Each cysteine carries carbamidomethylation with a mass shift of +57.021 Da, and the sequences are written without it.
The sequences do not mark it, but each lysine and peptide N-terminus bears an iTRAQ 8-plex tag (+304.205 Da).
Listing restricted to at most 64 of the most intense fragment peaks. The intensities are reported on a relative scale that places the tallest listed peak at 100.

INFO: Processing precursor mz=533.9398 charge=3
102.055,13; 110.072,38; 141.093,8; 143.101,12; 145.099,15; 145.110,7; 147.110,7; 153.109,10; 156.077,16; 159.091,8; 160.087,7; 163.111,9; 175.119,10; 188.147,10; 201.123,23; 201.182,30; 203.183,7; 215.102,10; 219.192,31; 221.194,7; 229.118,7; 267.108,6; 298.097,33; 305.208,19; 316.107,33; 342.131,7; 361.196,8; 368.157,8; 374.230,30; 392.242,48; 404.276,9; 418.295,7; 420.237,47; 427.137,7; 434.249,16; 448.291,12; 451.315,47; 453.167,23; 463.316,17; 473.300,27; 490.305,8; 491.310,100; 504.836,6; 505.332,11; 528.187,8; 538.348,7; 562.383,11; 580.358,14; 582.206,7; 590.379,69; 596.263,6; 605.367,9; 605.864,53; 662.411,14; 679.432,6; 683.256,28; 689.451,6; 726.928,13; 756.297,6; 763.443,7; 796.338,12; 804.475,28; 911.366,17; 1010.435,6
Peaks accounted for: 156.08 y1 +H, 316.11 y2 +C, 453.17 y3 +H, 582.21 y4 +E, 683.26 y5 +T, 342.13 y5^2+, 796.34 y6 +I, 911.37 y7 +D, 1010.44 y8 +V, 392.24 b1 +S, 491.31 b2 +V, 590.38 b3 +V, 689.45 b4 +V, 804.48 b5 +D, 298.10 y2-18, 473.30 b2-18, 463.32 a2, 562.38 a3, 201.12 internal DI-28, 215.10 internal VD, 229.12 internal DI, 267.11 internal EH, 368.16 internal TEH, 427.14 internal EHC, 528.19 internal TEHC, 102.06 imm(E), 110.07 imm(H)
Interpretation: SVVVDITEHCH (0.99)
Calculated mass: 1598.8029 Da
Mass error: -3.4 ppm
Share of listed intensity explained: 53%
Bonds covered: 10 of 10
Protein's organism: Penaeus vannamei
Neutral mass: 1598.798 Da
Order not shown by the fragments: none

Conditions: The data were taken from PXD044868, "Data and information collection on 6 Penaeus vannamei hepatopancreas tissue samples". This one is from Penaeus vannamei. Sample details: material: hepatopancreas; treatment: white spot syndrome virus infection; time: 12 h post infection. Enzymatic digestion was performed using trypsin. The mass spectrometer was Q Exactive HF.